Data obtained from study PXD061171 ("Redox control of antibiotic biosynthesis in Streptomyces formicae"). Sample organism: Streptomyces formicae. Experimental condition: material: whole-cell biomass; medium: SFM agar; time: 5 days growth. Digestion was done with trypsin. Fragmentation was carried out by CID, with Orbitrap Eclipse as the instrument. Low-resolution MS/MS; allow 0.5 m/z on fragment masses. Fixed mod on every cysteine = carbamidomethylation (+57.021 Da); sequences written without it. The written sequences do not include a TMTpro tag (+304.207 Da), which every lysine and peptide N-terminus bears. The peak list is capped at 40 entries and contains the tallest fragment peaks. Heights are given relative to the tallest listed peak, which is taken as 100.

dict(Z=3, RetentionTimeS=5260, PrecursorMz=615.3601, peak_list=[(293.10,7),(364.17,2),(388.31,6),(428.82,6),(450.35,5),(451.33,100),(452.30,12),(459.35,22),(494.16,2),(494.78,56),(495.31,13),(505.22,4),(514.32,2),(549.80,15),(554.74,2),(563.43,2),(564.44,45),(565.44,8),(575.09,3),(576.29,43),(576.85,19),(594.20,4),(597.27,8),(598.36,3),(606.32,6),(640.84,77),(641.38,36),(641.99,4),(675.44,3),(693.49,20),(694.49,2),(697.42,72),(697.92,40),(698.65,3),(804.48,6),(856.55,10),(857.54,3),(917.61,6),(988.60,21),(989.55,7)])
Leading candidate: ALDAELAYELK
Certainty: 99%
Modifications: only the fixed ones
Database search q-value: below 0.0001
Protein match: Uncharacterized protein (KY5_5915, A0A291QHL0)
Assigned peaks: y4(2+) = 428.82; b6-H2O(2+) = 450.35; y1 = 451.33; y1 M+1 = 452.30; b6(2+) = 459.35; b7(2+) = 494.78; y2 = 564.44; y2 M+1 = 565.44; b8(2+) or a3 = 576.29; b9(2+) = 640.84; y3 = 693.49; y3 M+1 = 694.49; b10(2+) = 697.42; b5 = 804.48; y4 = 856.55; y4 M+1 = 857.54; b6 = 917.61; b7 = 988.60; b7 M+1 = 989.55